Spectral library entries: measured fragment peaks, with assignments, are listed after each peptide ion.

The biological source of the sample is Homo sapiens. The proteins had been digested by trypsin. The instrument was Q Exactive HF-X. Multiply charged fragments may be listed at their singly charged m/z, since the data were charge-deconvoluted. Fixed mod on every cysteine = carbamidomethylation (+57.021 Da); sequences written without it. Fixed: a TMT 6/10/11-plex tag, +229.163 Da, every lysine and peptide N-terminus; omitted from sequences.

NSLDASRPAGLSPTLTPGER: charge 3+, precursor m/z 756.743
110.071 ... 3
112.087 ... 5 = imm(R-NH3)
115.087 ... 3
136.076 ... 3
155.082 ... 3 = internal PG
158.093 ... 3 = y1-NH3
173.150 ... 2
175.119 ... 20 = y1
226.119 ... 4 = internal PAG
227.115 ... 2
230.171 ... 22 = whole tag
284.125 ... 4 = internal PGE
315.178 ... 2 = internal ASR
316.219 ... 2 = a1
344.214 ... 5 = b1
376.277 ... 2
431.246 ... 5 = b2
441.210 ... 12 = y4-NH3
458.237 ... 9 = y4
544.330 ... 3 = b3
559.285 ... 3 = y5
659.358 ... 21 = b4
730.394 ... 6 = b5
773.417 ... 2 = y7
817.428 ... 3 = b6
834.455 ... 3
870.470 ... 11 = y8
945.535 ... 3 = a7
956.503 ... 3 = b7-NH3
957.503 ... 9 = y9
973.529 ... 9 = b7
1127.610 ... 4 = y11
1181.615 ... 3 = b10-NH3
1198.644 ... 3 = b10
1251.671 ... 3
1295.699 ... 16 = y13
1311.724 ... 2 = b11
1370.761 ... 3 = a12
1398.757 ... 7 = b12
1513.354 ... 4
1552.832 ... 3
1566.851 ... 4
1569.868 ... 3
1579.853 ... 5
1596.859 ... 11 = b14
1609.870 ... 25 = y16
1681.951 ... 4 = a15
1709.946 ... 5 = b15
1766.973 ... 5
1782.997 ... 4 = a16
1792.979 ... 2 = b16-H2O
1810.992 ... 5 = b16
1838.984 ... 2
1926.017 ... 5
2040.062 ... 3
2069.073 ... 4
2094.088 ... 8
2111.095 ... 11
2113.102 ... 27
2224.195 ... 9
2251.205 ... 10
2269.222 ... 100
2867.575 ... 2
2870.579 ... 2
P(correct): 99%

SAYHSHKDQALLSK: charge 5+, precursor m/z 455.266
101.071 ... 2 = imm(Q)
110.072 ... 20 = imm(H)
136.076 ... 4 = imm(Y)
157.126 ... 2
175.120 ... 2
214.941 ... 3
225.099 ... 2 = internal HS
230.171 ... 22 = whole tag
232.158 ... 2 = y2²⁺
272.173 ... 3
330.272 ... 2
357.709 ... 2
376.277 ... 25 = y1
388.241 ... 6 = b2
445.299 ... 2 = y2-H2O
462.303 ... 2
463.309 ... 65 = y2
473.294 ... 5 = internal KD
523.310 ... 3 = a3
551.305 ... 20 = b3
558.383 ... 3 = y3-H2O
576.394 ... 19 = y3
601.352 ... 2 = internal KDQ
610.353 ... 4 = internal HKD
660.369 ... 3 = a4
688.364 ... 16 = b4
697.385 ... 6 = internal SHKD
738.412 ... 4 = internal HKDQ
757.390 ... 2 = b5-H2O
775.397 ... 9 = b5
797.449 ... 2
825.445 ... 4
866.449 ... 3
876.504 ... 5
884.461 ... 8 = a6
894.444 ... 2 = b6-H2O
896.482 ... 4
912.455 ... 4 = b6
973.557 ... 3
1058.646 ... 2
1086.644 ... 3
1206.743 ... 4
1208.752 ... 4
1241.717 ... 2 = a7
1251.703 ... 2 = b7-H2O
1269.714 ... 11 = b7
1286.742 ... 4
1300.777 ... 3
1345.863 ... 4
1355.678 ... 3
1363.873 ... 13
1366.732 ... 13 = b8-H2O
1384.742 ... 75 = b8
1401.768 ... 28
1466.795 ... 7
1484.806 ... 33 = a9
1494.790 ... 20 = b9-H2O
1512.801 ... 100 = b9
1537.833 ... 6
1555.844 ... 16 = a10
1565.824 ... 9 = b10-H2O
1583.838 ... 45 = b10
1668.927 ... 4 = a11
1696.923 ... 4 = b11
P(correct): 99%